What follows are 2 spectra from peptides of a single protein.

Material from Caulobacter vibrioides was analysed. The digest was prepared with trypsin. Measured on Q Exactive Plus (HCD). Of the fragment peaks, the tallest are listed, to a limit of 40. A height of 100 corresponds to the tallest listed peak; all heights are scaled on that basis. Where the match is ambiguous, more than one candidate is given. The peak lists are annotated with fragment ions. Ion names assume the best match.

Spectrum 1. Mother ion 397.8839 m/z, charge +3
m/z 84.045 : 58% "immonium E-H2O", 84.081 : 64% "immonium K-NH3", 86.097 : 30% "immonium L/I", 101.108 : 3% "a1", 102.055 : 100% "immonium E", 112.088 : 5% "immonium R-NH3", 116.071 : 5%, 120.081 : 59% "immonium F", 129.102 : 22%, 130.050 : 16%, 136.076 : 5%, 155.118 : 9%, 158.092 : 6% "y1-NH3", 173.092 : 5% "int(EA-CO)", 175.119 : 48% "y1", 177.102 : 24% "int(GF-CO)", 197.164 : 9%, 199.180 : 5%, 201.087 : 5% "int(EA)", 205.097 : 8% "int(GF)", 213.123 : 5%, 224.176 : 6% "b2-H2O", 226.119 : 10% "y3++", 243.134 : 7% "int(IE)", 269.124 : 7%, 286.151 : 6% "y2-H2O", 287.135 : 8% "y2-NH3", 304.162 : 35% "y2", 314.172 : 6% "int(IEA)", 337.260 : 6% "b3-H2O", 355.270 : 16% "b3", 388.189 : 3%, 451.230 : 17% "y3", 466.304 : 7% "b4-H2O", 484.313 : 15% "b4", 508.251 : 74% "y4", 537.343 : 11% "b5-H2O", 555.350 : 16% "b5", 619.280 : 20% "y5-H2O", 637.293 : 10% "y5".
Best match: KLIEAEGFER (confidence 99%)

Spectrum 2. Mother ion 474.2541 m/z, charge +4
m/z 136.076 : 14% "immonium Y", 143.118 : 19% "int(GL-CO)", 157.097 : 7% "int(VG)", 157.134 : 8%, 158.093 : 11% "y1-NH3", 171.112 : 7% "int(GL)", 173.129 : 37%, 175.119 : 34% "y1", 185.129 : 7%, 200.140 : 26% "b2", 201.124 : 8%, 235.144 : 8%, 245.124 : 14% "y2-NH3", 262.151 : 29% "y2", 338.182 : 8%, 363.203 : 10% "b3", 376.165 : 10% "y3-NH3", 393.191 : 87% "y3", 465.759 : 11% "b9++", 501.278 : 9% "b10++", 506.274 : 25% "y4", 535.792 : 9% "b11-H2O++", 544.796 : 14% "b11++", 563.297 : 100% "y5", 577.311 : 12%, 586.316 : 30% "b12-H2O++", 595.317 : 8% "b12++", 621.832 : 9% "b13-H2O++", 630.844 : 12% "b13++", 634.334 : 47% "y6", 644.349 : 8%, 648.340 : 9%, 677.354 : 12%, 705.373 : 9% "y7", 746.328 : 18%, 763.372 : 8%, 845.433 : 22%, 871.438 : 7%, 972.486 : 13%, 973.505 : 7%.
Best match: AKYVGRPASASTAAGLMSR (confidence 99%)

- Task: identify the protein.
  2-oxoglutarate dehydrogenase E1 component (sucA, A0A0H3C4B5).

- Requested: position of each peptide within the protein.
  KLIEAEGFER (239-248), AKYVGRPASASTAAGLMSR (955-973).

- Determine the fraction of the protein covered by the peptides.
  Covered residues: 29/987 (3%).